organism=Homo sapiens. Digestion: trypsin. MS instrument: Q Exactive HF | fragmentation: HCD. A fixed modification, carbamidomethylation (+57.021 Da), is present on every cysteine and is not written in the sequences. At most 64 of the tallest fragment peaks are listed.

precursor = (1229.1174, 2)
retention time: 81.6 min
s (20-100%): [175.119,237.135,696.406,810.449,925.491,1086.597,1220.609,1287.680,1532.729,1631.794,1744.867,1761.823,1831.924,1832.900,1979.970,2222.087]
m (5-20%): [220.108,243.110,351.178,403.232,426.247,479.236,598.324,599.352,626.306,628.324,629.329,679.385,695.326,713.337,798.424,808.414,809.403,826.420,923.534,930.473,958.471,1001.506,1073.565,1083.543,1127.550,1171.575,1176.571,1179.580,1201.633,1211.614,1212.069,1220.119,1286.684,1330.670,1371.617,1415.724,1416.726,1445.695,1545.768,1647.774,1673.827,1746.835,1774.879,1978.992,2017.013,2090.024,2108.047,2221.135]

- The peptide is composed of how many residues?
  Number of residues: 21.

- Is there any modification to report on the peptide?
  No, nothing to report.

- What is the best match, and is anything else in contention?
  - VHNQFSLVSDEDYLNPPVIDR (firm)

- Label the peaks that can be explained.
  175.119,y1
403.232,y3
599.352,y5
696.406,y6
810.449,y7
923.534,y8
1086.597,y9
1201.633,y10
1330.670,y11
1445.695,y12
1532.729,y13
1631.794,y14
1744.867,y15
1831.924,y16
1978.992,y17
1179.580,y20++
237.135,b2
351.178,b3
479.236,b4
626.306,b5
713.337,b6
826.420,b7
925.491,b8
1127.550,b10
1371.617,b12
1647.774,b14
1761.823,b15
679.385,y6-NH3
2090.024,y18-NH3
695.326,b6-H2O
808.414,b7-H2O
809.403,b7-NH3
798.424,a7
243.110,internal NQ

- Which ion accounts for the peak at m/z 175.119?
  mz=175.119; ion=y1; description=the last residue (R), charge 1+

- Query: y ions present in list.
  y1, y3, y5, y6, y7, y8, y9, y10, y11, y12, y13, y14, y15, y16, y17 and y20.

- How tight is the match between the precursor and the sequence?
  Expected m/z 1229.1059; deviation +9.4 ppm.